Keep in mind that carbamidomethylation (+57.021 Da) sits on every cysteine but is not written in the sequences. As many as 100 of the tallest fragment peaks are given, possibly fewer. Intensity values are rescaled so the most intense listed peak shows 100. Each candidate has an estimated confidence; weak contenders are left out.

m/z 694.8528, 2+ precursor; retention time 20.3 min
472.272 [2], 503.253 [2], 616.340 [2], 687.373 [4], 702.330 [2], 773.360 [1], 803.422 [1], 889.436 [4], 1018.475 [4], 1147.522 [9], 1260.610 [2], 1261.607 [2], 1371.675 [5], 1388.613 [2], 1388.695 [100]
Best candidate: KLEESDALQEAR (high)
PTMs: none; Molecular formula: C57H97N17O23; Calculated monoisotopic mass: 1387.6943 Da; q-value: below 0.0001; Residues whose order the peaks leave open: S5-D6, Q9-R12
Matched peaks: y4 (503.253), y5 (616.340), y6 (687.373), b6 (702.330), b7 (773.360), y8 (889.436), y9 (1018.475), y10 (1147.522), y11 (1260.610), y11 isotope (1261.607), p (1388.695)

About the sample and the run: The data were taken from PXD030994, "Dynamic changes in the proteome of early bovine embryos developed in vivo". Sample origin: Bos taurus. The proteins underwent trypsin digestion. Instrument = timsTOF Pro.